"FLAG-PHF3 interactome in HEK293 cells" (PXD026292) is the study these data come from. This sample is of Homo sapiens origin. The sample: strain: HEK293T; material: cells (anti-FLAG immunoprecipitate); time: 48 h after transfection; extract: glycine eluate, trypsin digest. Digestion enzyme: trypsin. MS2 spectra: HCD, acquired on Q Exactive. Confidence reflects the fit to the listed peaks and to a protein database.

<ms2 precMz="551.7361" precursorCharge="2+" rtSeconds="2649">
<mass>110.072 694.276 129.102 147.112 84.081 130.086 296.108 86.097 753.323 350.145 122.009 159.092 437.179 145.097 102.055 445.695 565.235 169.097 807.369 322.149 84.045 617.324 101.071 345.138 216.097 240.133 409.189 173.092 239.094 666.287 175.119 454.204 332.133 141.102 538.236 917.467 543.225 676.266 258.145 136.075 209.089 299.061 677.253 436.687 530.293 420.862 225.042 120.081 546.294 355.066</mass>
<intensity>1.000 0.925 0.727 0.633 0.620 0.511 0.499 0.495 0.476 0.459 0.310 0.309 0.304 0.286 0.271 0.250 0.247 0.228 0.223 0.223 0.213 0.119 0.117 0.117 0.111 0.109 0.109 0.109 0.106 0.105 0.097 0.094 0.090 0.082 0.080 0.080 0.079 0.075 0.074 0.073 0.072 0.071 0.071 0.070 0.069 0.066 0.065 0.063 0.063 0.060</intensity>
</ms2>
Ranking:
1. (-17.03)-QTHSQELC(+45.99)K - firm
Calculated monoisotopic mass: 1101.4583 Da | Error: -0.6 ppm | From protein: Kinesin-like protein KIF11 (KIF11, P52732) | Neutral mass: 1101.458 Da | Stretches of unproven order: Q1-T2
Peaks accounted for: a1+ at 84.045; K-NH3 immonium at 84.081; L/I immonium at 86.097; Q immonium at 101.071; E immonium at 102.055; H immonium at 110.072; y1-H2O+ at 129.102; y1-NH3+ at 130.086; y1+ at 147.112; internal SQ at 216.097; y2+ at 296.108; a3+ at 322.149; b3-H2O+ at 332.133; internal SQE at 345.138; b3+ at 350.145; y3+ at 409.189; y7-H2O++ at 436.687; b4+ at 437.179; y7++ at 445.695; internal THSQ at 454.204; y4+ at 538.236; parent-NH3++ at 543.225; b5+ at 565.235; y5+ at 666.287; b6-H2O+ at 676.266; b6-NH3+ at 677.253; b6+ at 694.276; y6+ at 753.323; b7+ at 807.369